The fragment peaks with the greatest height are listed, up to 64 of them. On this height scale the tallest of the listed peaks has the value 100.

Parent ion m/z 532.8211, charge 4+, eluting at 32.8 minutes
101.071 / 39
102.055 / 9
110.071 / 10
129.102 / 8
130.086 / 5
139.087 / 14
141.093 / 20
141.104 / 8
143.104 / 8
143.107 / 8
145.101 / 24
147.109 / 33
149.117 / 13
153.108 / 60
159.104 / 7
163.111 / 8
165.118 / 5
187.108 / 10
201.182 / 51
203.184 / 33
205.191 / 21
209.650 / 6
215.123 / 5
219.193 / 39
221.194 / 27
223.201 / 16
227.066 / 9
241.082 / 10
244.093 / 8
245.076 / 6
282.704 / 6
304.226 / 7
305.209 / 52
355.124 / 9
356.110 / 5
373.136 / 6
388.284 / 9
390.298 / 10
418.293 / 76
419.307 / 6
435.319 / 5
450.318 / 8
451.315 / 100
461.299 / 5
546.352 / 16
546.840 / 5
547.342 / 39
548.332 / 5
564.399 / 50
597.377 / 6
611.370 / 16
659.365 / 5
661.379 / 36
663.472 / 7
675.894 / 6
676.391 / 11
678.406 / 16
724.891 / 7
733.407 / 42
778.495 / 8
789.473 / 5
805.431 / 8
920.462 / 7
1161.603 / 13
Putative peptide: [iTRAQ8plex]-LQDK[iTRAQ8plex]QEDVLK[iTRAQ8plex]
Posterior probability: 99%
Modified residues: an iTRAQ 8-plex tag on the N-terminus, an iTRAQ 8-plex tag on K4 and an iTRAQ 8-plex tag on K10; Formula: C73[13C]21H162N23[15N]3O28; Calculated mass: 2127.2667 Da; Mass error: -5.4 ppm; Bond coverage: 9 of 9; Precursor neutral mass: 2127.255 Da; Residues whose order the peaks leave open: none
Peak annotations: imm(Q) at 101.07, imm(E) at 102.06, y2(2+) at 282.70, cleaved tag at 305.21, int(QED-18) at 355.12, int(QED) at 373.14, a1 at 390.30, b1 at 418.29, y1 at 451.32, b2 at 546.35, b4(2+) at 547.34, y2 at 564.40, b5(2+) at 611.37, b3 at 661.38, y3 at 663.47, b6(2+) at 675.89, int(QDK[iTRAQ8plex]) at 676.39, b7-17(2+) at 724.89, b7(2+) at 733.41, y4 at 778.50, int(DK[iTRAQ8plex]QE) at 805.43

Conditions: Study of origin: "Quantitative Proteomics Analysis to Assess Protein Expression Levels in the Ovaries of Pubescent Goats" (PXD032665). Organism: Capra hircus. Sample conditions: strain: Anhui white goat; material: ovary; itraq mix: prepubertal and pubertal ovaries. Enzyme used for proteolysis: trypsin. The instrument in this experiment was Q Exactive HF.